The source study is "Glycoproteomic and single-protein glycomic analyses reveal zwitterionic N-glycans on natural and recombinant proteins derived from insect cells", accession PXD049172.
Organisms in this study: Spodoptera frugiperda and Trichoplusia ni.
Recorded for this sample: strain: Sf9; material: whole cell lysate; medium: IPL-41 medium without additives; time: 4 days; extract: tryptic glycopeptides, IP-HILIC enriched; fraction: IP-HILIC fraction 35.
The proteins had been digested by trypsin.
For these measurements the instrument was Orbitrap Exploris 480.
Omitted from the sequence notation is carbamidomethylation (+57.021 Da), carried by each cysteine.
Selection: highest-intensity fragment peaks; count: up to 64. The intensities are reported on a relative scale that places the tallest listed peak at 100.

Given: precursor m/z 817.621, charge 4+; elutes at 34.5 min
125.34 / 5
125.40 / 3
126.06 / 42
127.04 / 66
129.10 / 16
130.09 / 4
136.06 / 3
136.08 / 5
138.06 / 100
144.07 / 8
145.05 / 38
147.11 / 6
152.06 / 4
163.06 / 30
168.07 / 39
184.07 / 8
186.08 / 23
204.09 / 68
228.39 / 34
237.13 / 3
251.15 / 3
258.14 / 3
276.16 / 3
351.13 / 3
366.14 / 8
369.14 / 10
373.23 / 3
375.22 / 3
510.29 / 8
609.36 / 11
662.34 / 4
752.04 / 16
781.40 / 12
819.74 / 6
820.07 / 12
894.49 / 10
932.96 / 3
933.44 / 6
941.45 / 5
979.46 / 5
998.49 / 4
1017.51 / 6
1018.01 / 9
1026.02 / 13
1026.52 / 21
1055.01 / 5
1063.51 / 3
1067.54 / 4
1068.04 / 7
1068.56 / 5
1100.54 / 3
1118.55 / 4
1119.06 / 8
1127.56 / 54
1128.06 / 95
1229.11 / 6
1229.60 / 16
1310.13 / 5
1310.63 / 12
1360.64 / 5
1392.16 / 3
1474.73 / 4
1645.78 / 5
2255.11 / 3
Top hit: KMIHVGDLPFHN(HexNAc2Hex5)GTEVEK
ID confidence: 90%
Theoretical neutral mass: 3266.4535 Da
Bonds covered: 9 of 17
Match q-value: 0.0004
Precursor neutral mass: 3266.455 Da
Order not shown by the fragments: K1-I3, G6-D7, P9-N12, G13-E15
Assignments: oxonium HexNAc fragment = 138.06; Y1^2+ M+1 = 1128.06; oxonium HexNAc = 204.09; Y1^2+ = 1127.56; oxonium HexNAc-2H2O = 168.07; oxonium HexNAc-H2O = 186.08; Y0^2+ M+1 = 1026.52; Y1^3+ = 752.04; y1-H2O = 129.10; Y2^2+ M+1 = 1229.60; Y0^2+ = 1026.02; Y3^2+ M+1 = 1310.63; Y2^3+ M+1 = 820.07; b7 = 781.40; b5 = 609.36; b8 = 894.49; oxonium HexNAc fragment = 144.07; oxonium HexHexNAc = 366.14; b4 = 510.29; Y2^3+ = 819.74; Y2^2+ = 1229.11; y1 = 147.11; Y3^2+ = 1310.13; y6 = 662.34; y1-NH3 = 130.09; b3 = 373.23; int. IH = 251.15; y3 = 375.22; int. HV = 237.13; y2 = 276.16; y2-H2O = 258.14